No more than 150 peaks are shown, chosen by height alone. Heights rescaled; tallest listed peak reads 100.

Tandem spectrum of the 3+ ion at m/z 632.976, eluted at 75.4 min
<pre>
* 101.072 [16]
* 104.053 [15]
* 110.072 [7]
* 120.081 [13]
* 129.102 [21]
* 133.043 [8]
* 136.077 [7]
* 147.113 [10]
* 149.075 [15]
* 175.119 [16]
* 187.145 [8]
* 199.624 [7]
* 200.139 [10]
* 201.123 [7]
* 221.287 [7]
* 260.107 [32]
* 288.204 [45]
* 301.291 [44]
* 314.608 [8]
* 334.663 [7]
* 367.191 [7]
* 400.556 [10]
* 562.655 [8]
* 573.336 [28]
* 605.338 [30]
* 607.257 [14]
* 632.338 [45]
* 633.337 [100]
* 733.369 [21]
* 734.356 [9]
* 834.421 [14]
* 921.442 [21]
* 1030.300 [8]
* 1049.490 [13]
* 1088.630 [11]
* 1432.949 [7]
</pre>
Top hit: MQISM(ox)LQQSTC(cam)GLDLR, 98%
Chemical formula: C76H133N23O27S3; Explained intensity: 40%; Protein match: Sushi repeat-containing protein SRPX2 (SRPX2, O60687); Protein's organism: Homo sapiens; Observed mass: 1895.906 Da
Ions assigned:
| m/z | ion |
|---|---|
| 175.12 | y(1) |
| 288.20 | y(2) |
| 573.34 | y(5) |
| 733.37 | y(6) |
| 367.19 | y(6)²⁺ |
| 834.42 | y(7) |
| 921.44 | y(8) |
| 1049.49 | y(9) |
| 260.11 | b(2) |
| 607.26 | b(5) |
| 201.12 | internal IS |
| 101.07 | imm Q |
| 104.05 | imm M |
| 133.04 | imm C(cam) |

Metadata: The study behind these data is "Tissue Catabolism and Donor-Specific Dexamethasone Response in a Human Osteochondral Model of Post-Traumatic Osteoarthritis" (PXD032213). The sample under study is from Homo sapiens. For digestion, trypsin was used. Mass spectrometer Q Exactive HF-X, fragmentation HCD.